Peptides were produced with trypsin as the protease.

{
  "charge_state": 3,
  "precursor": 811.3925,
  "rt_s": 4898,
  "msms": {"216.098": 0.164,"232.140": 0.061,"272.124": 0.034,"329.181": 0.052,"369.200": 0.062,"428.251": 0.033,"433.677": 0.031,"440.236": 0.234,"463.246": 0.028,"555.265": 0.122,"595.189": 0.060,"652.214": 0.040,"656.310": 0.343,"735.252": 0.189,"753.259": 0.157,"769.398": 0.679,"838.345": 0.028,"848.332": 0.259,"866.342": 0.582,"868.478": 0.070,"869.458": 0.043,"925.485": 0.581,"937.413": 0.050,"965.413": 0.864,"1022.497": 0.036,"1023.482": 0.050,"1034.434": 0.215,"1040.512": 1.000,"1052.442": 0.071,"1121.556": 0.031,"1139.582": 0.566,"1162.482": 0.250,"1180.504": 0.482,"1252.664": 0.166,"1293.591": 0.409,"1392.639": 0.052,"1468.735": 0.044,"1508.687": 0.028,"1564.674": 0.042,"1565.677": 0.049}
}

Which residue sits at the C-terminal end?
Arginine (R)

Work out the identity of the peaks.
216.098 (internal-SQ); 232.140 (y2); 272.124 (internal-VDG); 329.181 (internal-SQL); 369.200 (y3); 428.251 (internal-LVSQ); 433.677 (b8^2); 440.236 (y4); 463.246 (y9^2); 555.265 (y5); 595.189 (b5); 652.214 (b6); 656.310 (y6); 735.252 (b7-H2O); 753.259 (b7); 769.398 (y7); 838.345 (a8); 848.332 (b8-H2O); 866.342 (b8); 925.485 (y9); 937.413 (a9); 965.413 (b9); 1022.497 (y10-H2O); 1023.482 (y10-NH3); 1034.434 (b10-H2O); 1040.512 (y10); 1052.442 (b10); 1139.582 (y11); 1162.482 (b11-H2O); 1180.504 (b11); 1252.664 (y12); 1293.591 (b12)

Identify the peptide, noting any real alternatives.
[-17.0265]-QC[+57.0215]HGEGTLVSQLVDGVLTDAHGR
Reliability: 99%